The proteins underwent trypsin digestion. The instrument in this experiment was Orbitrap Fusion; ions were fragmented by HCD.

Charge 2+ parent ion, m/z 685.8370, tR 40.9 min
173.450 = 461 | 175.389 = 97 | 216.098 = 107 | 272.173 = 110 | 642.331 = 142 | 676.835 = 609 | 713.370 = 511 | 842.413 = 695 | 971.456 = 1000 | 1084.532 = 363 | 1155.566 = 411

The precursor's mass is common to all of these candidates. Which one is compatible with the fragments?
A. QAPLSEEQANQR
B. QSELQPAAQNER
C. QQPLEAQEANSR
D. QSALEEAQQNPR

The answer is D. For the b and y ions, the match counts are 0 for A, 2 for B, 0 for C and 8 for D.

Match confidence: secure
Fragment matches: 216.098: b2, 272.173: y2, 642.331: y5, 676.835: precursor-H2O++, 713.370: y6, 842.413: y7, 971.456: y8, 1084.532: y9, 1155.566: y10